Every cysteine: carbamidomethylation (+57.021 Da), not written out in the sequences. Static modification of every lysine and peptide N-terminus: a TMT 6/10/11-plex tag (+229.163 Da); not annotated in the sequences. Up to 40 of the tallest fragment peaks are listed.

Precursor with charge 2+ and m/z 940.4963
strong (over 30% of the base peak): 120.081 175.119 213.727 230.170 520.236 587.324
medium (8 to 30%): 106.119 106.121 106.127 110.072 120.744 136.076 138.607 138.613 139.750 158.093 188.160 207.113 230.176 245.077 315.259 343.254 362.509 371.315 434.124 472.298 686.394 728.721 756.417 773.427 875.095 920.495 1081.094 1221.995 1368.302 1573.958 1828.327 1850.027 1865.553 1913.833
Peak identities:
175.119	y1
520.236	y4
343.254	b1
472.298	b2
587.324	b3
686.394	b4
773.427	b5
920.495	b6
158.093	y1-17
315.259	a1
120.081	immonium F
230.170	intact tag
Candidate peptides:
- IEDVSFLVIDETDR - 99%
Molecular formula: C80[13C]4H135N18[15N]O29
Calculated mass: 1878.9778 Da
Precursor mass error: +0.2 ppm
Bond coverage: 8 of 13
From protein: ATP-dependent RNA helicase (cg9143, Q6NQY9)
Measured neutral mass: 1878.978 Da

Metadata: The sample was obtained from Drosophila melanogaster. Proteins were subjected to digestion with trypsin. The technique used to fragment the peptides was HCD.